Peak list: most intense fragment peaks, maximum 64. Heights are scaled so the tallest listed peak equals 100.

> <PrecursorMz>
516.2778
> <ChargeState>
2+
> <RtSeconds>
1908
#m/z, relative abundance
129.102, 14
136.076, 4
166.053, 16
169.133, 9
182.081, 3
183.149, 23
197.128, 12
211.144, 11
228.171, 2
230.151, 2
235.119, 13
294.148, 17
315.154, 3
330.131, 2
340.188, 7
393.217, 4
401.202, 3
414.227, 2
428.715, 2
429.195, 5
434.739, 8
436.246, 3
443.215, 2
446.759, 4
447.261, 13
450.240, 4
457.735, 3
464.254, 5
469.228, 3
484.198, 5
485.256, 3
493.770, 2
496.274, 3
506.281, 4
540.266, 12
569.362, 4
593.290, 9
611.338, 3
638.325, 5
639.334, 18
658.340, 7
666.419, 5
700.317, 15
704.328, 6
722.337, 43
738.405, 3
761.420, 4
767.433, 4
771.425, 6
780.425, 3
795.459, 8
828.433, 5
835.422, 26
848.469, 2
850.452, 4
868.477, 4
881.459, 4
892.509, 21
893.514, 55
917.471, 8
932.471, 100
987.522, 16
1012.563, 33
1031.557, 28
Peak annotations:
932.47 → y8
722.34 → y6
835.42 → y7
639.33 → b6
294.15 → y2
166.05 → y1
197.13 → b2
540.27 → internal PIEEA
169.13 → a2
593.29 → y5
658.34 → y6-CH4SO
340.19 → internal PIE
704.33 → y6-H2O
771.43 → y7-CH4SO
429.20 → internal EEAV
464.25 → y4
868.48 → y8-CH4SO
393.22 → y3
611.34 → a6
469.23 → internal PIEE
738.41 → b7
457.74 → y8-H2O++
230.15 → y2-CH4SO
330.13 → internal EEA
443.22 → internal IEEA
Suggested sequence: VPIEEAVKM[Oxidation] [high, 99%]
PTMs: oxidation on M9
Elemental formula: C45H78N10O15S
Calculated monoisotopic mass: 1030.5369 Da
Error: +4.0 ppm
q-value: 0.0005
Observed mass: 1030.541 Da
Stretches of unproven order: none

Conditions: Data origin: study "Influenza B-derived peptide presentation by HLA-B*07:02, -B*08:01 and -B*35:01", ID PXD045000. Sampled organism(s): Homo sapiens. Sample details: strain: C1R.B*35:01; material: B-lymphoblastoid cells; genotype: transfected with HLA-B*35:01; treatment: uninfected; extract: HLA class I peptides immunopurified with W6/32 antibody; fraction: pool 7. The peptides were not produced by a protease digestion step. The experiment used Q Exactive as its mass spectrometer.